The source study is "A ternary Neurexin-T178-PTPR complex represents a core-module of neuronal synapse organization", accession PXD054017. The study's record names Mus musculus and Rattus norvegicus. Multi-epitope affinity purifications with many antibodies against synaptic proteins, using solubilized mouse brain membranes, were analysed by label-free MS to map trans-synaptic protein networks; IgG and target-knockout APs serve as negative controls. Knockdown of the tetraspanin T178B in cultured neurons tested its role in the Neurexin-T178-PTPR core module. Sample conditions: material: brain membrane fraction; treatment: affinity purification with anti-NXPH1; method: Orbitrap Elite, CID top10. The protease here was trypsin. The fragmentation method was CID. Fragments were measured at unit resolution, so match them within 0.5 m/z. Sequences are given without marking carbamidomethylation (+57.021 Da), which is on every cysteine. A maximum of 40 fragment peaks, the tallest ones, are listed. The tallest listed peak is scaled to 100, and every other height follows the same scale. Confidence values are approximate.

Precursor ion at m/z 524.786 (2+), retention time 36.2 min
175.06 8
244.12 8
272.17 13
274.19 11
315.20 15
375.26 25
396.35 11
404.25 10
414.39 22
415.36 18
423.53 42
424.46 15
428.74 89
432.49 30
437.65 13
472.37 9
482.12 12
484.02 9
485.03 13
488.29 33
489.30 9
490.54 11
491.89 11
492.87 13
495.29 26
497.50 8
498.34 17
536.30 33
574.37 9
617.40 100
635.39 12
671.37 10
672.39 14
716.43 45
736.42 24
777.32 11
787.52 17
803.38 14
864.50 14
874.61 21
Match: SSSAVELTVR
Confidence in the match: 99%
Modified residues: none; Molecular formula: C43H77N13O17; Monoisotopic mass: 1047.5560 Da; Source protein: Protocadherin Fat 2 (Fat2, Q5F226); Residues: 3181-3190; Species: Mus musculus; Stretches of unproven order: V9-R10
Peak labels:
274.19,y2
375.26,y3
488.29,y4
617.40,y5
716.43,y6
787.52,y7
432.49,b5
244.12,b3-H2O
315.20,b4-H2O
175.06,b2 or y1
874.61,y8 or b9
489.30,y4 M+1